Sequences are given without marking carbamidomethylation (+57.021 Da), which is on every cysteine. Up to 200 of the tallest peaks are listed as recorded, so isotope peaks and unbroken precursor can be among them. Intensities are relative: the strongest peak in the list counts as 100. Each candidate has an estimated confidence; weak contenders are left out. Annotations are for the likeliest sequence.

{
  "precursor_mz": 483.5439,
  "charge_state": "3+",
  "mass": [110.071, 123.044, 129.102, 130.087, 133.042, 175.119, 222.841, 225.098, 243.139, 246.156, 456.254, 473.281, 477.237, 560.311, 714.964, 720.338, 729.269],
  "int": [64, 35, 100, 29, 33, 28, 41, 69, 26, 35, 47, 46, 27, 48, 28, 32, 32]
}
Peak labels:
- 175.119: y1
- 246.156: y2
- 473.281: y4
- 560.311: y5
- 720.338: y6
- 225.098: b2
- 729.269: b7
- 456.254: y4-NH3
- 110.071: immonium H
- 133.042: immonium C(cam)
Best hit: SHQSSSDCSNLAR 99%
Elemental formula: C54H89N21O24S
Precursor mass error: -0.8 ppm
Observed mass: 1447.610 Da

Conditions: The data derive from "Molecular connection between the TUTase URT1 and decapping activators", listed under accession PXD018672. The sample was sourced from Arabidopsis thaliana. Arabidopsis plants expressing tagged URT1 or a mutant form (m1URT1) were used for immunoprecipitation with formaldehyde crosslinking, followed by LC-MS/MS to find URT1 interacting proteins. Tagged-URT1 pull-downs were compared with control pull-downs from Col-0 or GFP-only plants. Proteolysis: trypsin.